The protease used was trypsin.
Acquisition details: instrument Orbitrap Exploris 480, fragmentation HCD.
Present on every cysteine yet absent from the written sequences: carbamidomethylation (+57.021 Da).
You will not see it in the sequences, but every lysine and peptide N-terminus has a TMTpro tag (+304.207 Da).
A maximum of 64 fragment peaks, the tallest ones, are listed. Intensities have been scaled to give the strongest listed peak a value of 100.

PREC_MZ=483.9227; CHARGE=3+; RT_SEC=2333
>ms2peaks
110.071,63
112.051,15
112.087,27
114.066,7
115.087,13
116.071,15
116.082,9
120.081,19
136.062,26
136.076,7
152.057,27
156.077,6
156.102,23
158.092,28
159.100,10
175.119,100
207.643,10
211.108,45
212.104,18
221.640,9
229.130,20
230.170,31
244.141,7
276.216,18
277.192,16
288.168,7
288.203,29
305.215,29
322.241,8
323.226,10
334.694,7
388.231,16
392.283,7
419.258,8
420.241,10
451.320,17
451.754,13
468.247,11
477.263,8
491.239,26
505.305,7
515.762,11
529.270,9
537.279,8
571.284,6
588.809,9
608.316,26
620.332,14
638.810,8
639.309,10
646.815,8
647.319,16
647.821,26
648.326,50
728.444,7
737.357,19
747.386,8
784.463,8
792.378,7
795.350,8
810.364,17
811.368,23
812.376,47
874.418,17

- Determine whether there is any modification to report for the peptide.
  No, there is none to report.

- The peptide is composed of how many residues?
  10 residues in total.

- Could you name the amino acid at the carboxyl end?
  That is arginine (R).

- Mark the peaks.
  immonium H at 110.071 | immonium R-NH3 at 112.087 | immonium F at 120.081 | y1-NH3 at 158.092 | y1 at 175.119 | y2-NH3 at 229.130 | whole tag at 305.215 | b1 at 420.241 | y9++ at 515.762 | b7++ at 529.270 | y5 at 537.279 | y6 at 608.316 | y7 at 737.357 | y8 at 874.418

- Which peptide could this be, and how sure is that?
  * DRHEASGFAR (99%)

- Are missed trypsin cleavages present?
  1, located after R2.

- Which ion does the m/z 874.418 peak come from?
  m/z: 874.418 | Ion: y8 | Description: the last 8 residues (HEASGFAR), charge 1+